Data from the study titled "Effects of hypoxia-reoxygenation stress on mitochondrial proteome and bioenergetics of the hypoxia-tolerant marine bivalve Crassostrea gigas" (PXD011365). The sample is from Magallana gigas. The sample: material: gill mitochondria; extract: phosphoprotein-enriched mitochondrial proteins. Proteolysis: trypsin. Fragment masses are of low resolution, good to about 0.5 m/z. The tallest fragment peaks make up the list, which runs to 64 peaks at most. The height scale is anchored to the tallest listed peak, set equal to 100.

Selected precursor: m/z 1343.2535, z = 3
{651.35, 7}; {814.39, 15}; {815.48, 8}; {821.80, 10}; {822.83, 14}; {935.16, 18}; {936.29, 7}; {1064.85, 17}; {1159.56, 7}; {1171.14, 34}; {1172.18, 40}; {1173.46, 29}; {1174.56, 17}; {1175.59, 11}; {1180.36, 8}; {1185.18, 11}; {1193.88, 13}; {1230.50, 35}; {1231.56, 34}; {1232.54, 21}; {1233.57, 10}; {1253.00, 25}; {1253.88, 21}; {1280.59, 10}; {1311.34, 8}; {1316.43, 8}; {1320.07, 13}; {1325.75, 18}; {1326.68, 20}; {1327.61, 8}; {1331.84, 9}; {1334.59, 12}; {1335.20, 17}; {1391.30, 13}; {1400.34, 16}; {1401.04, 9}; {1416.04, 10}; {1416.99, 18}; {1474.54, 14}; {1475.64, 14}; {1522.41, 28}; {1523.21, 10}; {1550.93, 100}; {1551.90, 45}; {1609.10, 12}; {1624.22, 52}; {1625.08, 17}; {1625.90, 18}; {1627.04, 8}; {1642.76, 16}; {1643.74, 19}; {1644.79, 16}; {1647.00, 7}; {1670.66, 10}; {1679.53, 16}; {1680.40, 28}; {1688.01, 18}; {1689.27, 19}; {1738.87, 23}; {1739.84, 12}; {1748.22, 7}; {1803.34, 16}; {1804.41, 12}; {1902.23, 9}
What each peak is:
y5	651.35
y6	814.39
y9	1173.46
y10	1230.50
y12	1474.54
y14	1642.76
y18^2+	1064.85
y20^2+	1171.14
y21^2+	1253.00
y23^2+	1416.04
y27^2+	1624.22
y28^2+	1688.01
y29^3+	1159.56
b19^2+	1193.88
b28^2+	1689.27
b10-H2O	1180.36
b13-NH3	1670.66
b28-H2O^2+	1680.40
y6 isotope	815.48
y9 isotope	1174.56
y10 isotope	1231.56
y12 isotope	1475.64
y14 isotope	1643.74
Best candidate: EYMETQM[+15.9949]GPDYYYGRPYPQPAMIGPYVYDMETR (55%); EYM[+15.9949]ETQMGPDYYYGRPYPQPAMIGPYVYDMETR (35%)
Same sequence; the site is what is uncertain.
Precursor neutral mass: 4026.739 Da